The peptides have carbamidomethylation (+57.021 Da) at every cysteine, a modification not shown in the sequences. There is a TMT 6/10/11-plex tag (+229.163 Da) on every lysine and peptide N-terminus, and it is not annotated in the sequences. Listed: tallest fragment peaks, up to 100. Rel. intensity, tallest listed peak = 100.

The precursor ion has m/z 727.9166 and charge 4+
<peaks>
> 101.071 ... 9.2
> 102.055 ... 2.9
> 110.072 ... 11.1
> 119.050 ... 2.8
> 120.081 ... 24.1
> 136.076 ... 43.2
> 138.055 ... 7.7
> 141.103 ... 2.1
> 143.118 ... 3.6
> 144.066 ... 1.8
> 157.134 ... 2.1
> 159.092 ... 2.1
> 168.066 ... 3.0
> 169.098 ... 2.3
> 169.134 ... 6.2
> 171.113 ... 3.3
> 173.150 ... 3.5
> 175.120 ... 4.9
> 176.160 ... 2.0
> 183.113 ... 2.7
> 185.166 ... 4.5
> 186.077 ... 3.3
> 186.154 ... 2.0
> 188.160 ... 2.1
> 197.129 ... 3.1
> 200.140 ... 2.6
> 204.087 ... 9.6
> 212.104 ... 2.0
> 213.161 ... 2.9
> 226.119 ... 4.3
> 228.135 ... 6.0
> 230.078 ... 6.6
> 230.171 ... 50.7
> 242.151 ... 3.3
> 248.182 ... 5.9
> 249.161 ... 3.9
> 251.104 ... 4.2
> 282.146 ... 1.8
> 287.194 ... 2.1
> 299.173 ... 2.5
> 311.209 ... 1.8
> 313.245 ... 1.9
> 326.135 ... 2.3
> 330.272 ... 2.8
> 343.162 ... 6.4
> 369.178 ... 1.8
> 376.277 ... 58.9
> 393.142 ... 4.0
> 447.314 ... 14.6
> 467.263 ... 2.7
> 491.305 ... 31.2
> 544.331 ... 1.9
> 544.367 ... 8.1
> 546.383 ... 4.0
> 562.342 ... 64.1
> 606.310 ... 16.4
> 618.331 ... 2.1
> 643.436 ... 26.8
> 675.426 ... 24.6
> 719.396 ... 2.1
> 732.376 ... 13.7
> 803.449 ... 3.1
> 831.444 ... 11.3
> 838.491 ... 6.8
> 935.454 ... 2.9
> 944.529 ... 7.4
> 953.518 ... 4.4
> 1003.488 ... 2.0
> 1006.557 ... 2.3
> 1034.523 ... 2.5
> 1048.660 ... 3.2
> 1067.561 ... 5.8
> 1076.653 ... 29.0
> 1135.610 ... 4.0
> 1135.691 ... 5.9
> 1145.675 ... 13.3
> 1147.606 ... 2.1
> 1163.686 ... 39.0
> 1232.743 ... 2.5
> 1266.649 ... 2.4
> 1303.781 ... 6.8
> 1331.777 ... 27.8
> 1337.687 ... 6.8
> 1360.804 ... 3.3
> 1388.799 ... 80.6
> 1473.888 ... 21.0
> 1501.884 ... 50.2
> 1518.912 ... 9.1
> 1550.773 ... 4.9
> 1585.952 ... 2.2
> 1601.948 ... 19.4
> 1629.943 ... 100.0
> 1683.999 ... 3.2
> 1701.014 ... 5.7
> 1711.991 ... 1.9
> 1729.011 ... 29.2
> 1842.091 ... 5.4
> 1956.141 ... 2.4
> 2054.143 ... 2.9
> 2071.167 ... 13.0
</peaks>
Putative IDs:
  GFGDLKSPAGLQVLNDYLADK | 0.99
Modified residues: only the fixed ones; Monoisotopic mass: 2907.6314 Da; Precursor error: +2.0 ppm; Matched intensity: 78%; Cleavages seen: 17 of 20; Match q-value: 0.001; Source protein: Elongation factor 1-beta (EEF1B2, P24534); Protein positions: 2-22
Peak annotations: y1 376.277, y2 491.305, y3 562.342, y4 675.426, y5 838.491, y6 953.518, y7 1067.561, b1 287.194, b4 606.310, b5 719.396, b6 1076.653, b7 1163.686, b9 1331.777, b10 1388.799, b11 1501.884, b12 1629.943, b13 1729.011, b14 1842.091, b15 1956.141, b16 2071.167, y3-H2O 544.331, b7-H2O 1145.675, b13-NH3 1711.991, b16-NH3 2054.143, a6 1048.660, a7 1135.691, a9 1303.781, a10 1360.804, a11 1473.888, a12 1601.948, a13 1701.014, PA-CO internal 141.103, GL-CO internal 143.118, PA internal 169.098, GL internal 171.113, VL-CO internal 185.166, QV-CO internal 200.140, VL internal 213.161, PAG internal 226.119, QV internal 228.135, ND internal 230.078, LQ internal 242.151, GLQ internal 299.173, LND internal 343.162, NDY internal 393.142, PAGLQ internal 467.263, immonium Q 101.071, immonium F 120.081, immonium Y 136.076, tag ion 230.171

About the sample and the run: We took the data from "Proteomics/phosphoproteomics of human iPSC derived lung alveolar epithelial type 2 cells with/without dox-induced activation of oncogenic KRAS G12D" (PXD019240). Derived from Homo sapiens. Conditions of this sample: strain: iPSC line with NKX2-1 GFP and SFTPC tdTomato reporters; material: iPSC-derived alveolar epithelial type 2 cells; genotype: doxycycline-inducible KRAS G12D in AAVS1; extract: whole proteome; tmt mix: doxycycline vs vehicle. The peptides result from digestion with trypsin. Source instrument: Q Exactive HF-X. Peaks come from MaxQuant's processed lists, in which most multiply charged fragments are given as 1+.